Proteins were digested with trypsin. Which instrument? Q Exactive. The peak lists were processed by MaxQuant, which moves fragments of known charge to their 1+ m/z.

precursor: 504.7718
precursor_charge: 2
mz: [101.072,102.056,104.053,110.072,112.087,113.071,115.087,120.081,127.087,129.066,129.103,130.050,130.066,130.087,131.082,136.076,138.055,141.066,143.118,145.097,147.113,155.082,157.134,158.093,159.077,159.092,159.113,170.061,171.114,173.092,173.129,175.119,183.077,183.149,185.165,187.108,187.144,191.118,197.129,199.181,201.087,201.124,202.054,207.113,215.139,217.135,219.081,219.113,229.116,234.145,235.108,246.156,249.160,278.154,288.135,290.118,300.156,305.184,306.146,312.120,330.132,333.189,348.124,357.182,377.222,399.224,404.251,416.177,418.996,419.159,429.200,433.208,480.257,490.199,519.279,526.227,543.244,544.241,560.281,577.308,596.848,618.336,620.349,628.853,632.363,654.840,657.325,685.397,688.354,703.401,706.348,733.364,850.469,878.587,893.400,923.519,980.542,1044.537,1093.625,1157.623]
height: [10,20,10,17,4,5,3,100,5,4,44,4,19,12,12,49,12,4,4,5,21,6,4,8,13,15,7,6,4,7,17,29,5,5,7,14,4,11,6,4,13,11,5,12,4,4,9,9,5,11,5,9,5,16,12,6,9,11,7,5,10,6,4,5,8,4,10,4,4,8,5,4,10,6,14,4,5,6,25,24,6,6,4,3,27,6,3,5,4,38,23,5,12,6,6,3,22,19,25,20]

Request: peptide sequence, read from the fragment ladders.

Precursor m/z 504.7718, charge 2+, neutral mass 1007.529 Da.

y ions in order from the C-terminus, measured from water plus a proton (19.018):
y1 147.113: +128.095 = K
y2 234.145: +87.032 = S
y3 305.184: +71.039 = A
y4 404.251: +99.067 = V
y5 519.279: +115.028 = D
y6 632.363: +113.084 = L/I
y7 703.401: +71.038 = A
y8 850.469: +147.068 = F
Mass difference, last y ion to MH+: 158.07 = a gap that could be A + S, or G + T

b series, read from the N-terminus, starting from a proton (1.007):
b2 159.077: +158.070 = a gap that could be A + S, or G + T
b3 306.146: +147.069 = F

That gives <158.070>FALDVASK; these steps do not settle the rest. L stands for leucine or isoleucine, which have the same mass.

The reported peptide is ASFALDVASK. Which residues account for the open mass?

158.070 Da is AS, whose residues add up to 158.069.
The whole peptide comes to 1007.529 Da, against 1007.529 measured.

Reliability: 0.99
Peak assignments:
* 147.113 = y_1
* 234.145 = y_2
* 305.184 = y_3
* 404.251 = y_4
* 519.279 = y_5
* 632.363 = y_6
* 703.401 = y_7
* 850.469 = y_8
* 159.077 = b_2
* 306.146 = b_3
* 129.103 = y_1-H2O
* 130.087 = y_1-NH3
* 141.066 = b_2-H2O
* 288.135 = b_3-H2O
* 131.082 = a_2
* 278.154 = a_3
* 300.156 = int(ALD)
* 399.224 = int(ALDV)
* 120.081 = F immonium